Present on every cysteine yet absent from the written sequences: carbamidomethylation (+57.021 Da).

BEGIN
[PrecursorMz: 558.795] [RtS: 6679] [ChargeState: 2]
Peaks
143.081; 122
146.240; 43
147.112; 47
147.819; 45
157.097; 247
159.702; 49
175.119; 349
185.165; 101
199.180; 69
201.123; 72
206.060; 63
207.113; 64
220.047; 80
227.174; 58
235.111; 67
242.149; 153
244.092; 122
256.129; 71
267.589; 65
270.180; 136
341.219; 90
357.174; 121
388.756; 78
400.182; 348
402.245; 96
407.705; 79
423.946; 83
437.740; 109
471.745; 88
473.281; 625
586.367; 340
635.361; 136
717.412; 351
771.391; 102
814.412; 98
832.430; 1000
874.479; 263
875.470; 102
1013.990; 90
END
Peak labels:
175.119 y1
402.245 y3
473.281 y4
586.367 y5
717.412 y6
832.430 y7
157.097 b1
400.182 b3
814.412 y7-H2O
471.745 y8-H2O^2
244.092 internal QD
ID: [+43.0058]-LQDMLANLR
Confidence: 0.99
Modifications: carbamylation on the N-terminus | Cleavages seen: 7 of 8 | Measured neutral mass: 1115.575 Da | Residues whose order the peaks leave open: N7-L8

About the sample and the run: The sample material stems from Homo sapiens. Recorded for this sample: strain: NB4; material: cells; medium: RPMI-1640; method: label-free nanoLC-MS/MS, Q Exactive, Top10 HCD. Proteolytic enzyme: trypsin. Fragmentation technique: HCD.